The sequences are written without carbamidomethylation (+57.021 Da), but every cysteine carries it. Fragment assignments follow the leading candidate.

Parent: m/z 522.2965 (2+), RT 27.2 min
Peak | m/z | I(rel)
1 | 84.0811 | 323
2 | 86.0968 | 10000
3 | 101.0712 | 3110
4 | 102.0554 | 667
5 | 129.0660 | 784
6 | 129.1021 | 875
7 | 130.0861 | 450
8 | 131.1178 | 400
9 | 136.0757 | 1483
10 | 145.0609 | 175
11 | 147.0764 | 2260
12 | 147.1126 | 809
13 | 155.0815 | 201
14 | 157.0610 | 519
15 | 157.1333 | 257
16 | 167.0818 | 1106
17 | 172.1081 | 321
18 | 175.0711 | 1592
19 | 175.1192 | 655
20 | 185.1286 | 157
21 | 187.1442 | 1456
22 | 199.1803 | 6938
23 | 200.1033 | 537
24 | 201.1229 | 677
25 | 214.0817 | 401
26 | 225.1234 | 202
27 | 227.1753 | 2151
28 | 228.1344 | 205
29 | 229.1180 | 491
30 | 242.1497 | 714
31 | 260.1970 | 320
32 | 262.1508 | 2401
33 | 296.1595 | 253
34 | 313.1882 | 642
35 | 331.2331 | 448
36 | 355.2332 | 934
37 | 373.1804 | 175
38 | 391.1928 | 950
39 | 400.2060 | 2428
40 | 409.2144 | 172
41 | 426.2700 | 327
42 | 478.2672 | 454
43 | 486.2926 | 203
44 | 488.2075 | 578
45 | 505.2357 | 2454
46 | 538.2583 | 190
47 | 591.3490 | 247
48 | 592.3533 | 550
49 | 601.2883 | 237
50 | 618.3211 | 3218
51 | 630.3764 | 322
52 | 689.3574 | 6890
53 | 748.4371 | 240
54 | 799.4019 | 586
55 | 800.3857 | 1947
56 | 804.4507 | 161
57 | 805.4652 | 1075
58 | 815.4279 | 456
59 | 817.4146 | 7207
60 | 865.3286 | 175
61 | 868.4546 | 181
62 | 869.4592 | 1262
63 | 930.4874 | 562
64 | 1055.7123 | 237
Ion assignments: y1 175.1192; y2 262.1508; y3 391.1928; y4 505.2357; y5 618.3211; y6 689.3574; y7 817.4146; y7(2+) 409.2144; b2 227.1753; b3 355.2332; b4 426.2700; y3-18 373.1804; y4-17 488.2075; y5-17 601.2883; y7-18 799.4019; y7-17 800.3857; y7-18(2+) 400.2060; a2 199.1803; AL-28 internal 157.1333; QA-28 internal 172.1081; AL internal 185.1286; QA internal 200.1033; LN internal 228.1344; LQ internal 242.1497; LQA internal 313.1882; L/I immonium 86.0968; Q immonium 101.0712; E immonium 102.0554
Peptide matches:
* LLQALNESR, high
Elemental formula: C44H78N14O15 | Mass error: +1.3 ppm | Protein match: Dynein heavy chain, cytoplasmic (SMACR_00761, A0A8S9A2I0) | Protein positions: 3761-3769 | Protein's organism: Sordaria macrospora | Order not fixed by the main ion series: none
Apparently also in the isolation window: SSGGYIM(+15.99)ALK, charge 2, m/z 521.76; its peaks: y1 147.1126; b2 175.0711; y2 260.1970; y3 331.2331; y4 478.2672; y5 591.3490; y8 868.4546

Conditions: Species sampled: Sordaria macrospora. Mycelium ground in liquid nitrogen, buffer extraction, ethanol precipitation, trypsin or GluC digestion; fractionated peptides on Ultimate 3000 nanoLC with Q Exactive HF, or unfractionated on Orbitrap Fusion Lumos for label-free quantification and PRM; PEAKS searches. The sample: strain: R19027 (wild type); genotype: wild type; genome: PRJNA391581; material: mycelium; time: 7 days; medium: BMM liquid medium; method: trypsin digestion, pH 8. Proteolytic enzyme: trypsin.